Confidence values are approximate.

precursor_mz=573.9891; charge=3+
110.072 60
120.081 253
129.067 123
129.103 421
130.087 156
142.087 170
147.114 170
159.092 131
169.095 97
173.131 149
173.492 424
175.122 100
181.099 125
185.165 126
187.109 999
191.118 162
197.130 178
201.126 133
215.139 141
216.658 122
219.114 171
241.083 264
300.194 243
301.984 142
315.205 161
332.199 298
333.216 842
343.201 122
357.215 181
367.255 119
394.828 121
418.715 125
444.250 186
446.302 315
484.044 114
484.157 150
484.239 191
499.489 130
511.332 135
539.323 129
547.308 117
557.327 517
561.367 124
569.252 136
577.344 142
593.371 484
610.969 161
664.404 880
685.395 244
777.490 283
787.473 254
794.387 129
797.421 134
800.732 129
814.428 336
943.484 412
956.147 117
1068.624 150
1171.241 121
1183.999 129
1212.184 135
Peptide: KVESLQEEIAFLK[Carboxymethyl]K
ID confidence: 75%
Competing matches: none
Measured neutral mass: 1718.945 Da
Matched peaks:
* 120.081 = F immonium
* 129.103 = y1-H2O
* 130.087 = y1-NH3
* 147.114 = y1
* 173.131 = int SL-CO
* 191.118 = int AF-CO
* 201.126 = int SL
* 215.139 = y3-NH3++
* 219.114 = int AF
* 300.194 = int LK[Carboxymethyl]
* 315.205 = y2-H2O
* 332.199 = int IAF
* 333.216 = y2
* 343.201 = b6++
* 357.215 = b3
* 444.250 = b4
* 446.302 = y3
* 539.323 = b5-H2O
* 557.327 = b5
* 593.371 = y4
* 664.404 = y5
* 685.395 = b6
* 777.490 = y6
* 797.421 = b7-NH3
* 814.428 = b7
* 943.484 = b8

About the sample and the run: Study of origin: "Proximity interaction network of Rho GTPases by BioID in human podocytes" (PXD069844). The biological material was derived from Homo sapiens. Experimental condition: material: immortalized podocytes, streptavidin pulldown; treatment: BioID bait Cdc42; genotype: nucleotide-free mutant. Enzymatic digestion was performed using trypsin. The instrument used was Orbitrap Fusion.